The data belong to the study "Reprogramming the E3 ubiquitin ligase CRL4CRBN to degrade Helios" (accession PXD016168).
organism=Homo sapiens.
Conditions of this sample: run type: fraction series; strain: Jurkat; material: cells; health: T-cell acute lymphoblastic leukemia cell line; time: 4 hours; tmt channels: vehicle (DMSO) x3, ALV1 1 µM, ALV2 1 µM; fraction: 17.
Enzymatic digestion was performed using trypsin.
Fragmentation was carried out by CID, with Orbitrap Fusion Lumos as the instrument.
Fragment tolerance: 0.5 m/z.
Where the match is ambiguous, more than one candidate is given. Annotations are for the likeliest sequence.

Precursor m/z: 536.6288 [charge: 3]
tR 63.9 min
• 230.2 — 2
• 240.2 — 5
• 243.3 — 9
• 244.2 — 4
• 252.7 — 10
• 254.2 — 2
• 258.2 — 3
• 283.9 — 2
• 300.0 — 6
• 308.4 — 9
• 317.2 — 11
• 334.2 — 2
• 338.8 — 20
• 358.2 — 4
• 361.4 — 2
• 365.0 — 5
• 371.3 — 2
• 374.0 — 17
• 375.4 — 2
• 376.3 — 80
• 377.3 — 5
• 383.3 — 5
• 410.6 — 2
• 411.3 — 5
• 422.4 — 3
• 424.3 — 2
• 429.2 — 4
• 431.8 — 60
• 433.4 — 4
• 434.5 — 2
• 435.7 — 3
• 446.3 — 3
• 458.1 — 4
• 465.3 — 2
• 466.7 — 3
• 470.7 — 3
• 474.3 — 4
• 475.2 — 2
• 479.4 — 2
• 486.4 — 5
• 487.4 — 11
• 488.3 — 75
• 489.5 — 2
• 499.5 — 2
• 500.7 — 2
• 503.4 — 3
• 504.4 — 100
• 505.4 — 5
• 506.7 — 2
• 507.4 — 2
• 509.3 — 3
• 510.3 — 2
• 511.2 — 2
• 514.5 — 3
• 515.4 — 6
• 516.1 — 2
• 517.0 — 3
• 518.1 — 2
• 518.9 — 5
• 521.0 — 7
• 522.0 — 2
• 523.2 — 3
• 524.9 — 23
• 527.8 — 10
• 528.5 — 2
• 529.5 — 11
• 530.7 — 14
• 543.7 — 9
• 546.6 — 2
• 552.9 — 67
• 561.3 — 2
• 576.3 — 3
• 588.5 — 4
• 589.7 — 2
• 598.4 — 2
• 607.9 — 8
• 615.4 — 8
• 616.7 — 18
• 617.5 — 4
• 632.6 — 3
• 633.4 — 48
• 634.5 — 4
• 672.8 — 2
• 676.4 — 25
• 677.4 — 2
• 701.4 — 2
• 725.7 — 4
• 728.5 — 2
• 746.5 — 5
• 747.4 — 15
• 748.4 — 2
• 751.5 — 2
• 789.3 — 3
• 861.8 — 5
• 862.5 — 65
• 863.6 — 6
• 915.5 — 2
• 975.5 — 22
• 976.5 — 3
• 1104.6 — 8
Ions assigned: 376.3 [y1]; 504.4 [y2]; 252.7 [y2++]; 633.4 [y3]; 746.5 [y4]; 374.0 [y4++]; 632.6 [y9++]; 529.5 [b3]; 676.4 [b4]; 338.8 [b4++]; 747.4 [b5]; 862.5 [b6]; 975.5 [b7]; 488.3 [b7++]; 1104.6 [b8]; 552.9 [b8++]; 616.7 [b9++]; 486.4 [y2-H2O]; 487.4 [y2-NH3]; 615.4 [y3-H2O]; 543.7 [b8-H2O++]; 607.9 [b9-H2O++]; 317.2 [a1 or y3++]; 530.7 [prec-H2O+++]; 377.3 [y1 isotope]; 505.4 [y2 isotope]; 634.5 [y3 isotope]; 677.4 [b4 isotope]; 748.4 [b5 isotope]; 863.6 [b6 isotope]; 976.5 [b7 isotope]
Peptide: (tmt)-DLAM(ox)ADLEQK(tmt)
Conf.: almost certain, 99%
Modified residues: a TMT 6/10/11-plex tag on the N-terminus, oxidation on M4 and a TMT 6/10/11-plex tag on K10
Calculated mass: 1606.8642 Da
Precursor error: +0.2 ppm
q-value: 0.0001
Organism: Homo sapiens
Stretches of unproven order: L2-A3